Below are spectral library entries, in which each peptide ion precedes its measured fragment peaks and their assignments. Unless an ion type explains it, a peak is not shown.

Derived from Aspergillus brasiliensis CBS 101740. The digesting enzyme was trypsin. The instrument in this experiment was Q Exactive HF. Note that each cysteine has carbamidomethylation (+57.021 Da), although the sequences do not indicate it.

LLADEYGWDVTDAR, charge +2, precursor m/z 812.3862
136.0749 <11> "immonium Y"
175.1186 <11> "y1"
187.0700 <12> "int AD"
199.1801 <88> "a2"
227.1751 <60> "b2"
245.0755 <8> "int DE"
246.1560 <70> "y2"
298.2127 <6> "b3"
300.1532 <10> "int LAD"
316.1132 <19> "int ADE"
361.1844 <7> "y3"
408.1418 <9> "int DEY"
413.2362 <6> "b4"
429.1975 <7> "int LADE"
462.2295 <9> "y4"
561.2994 <32> "y5"
676.3259 <32> "y6"
862.4080 <24> "y7"
919.4247 <100> "y8"
1082.4816 <63> "y9"
1211.5271 <33> "y10"
1326.5570 <31> "y11"
1397.5912 <70> "y12"
Reliability: 99%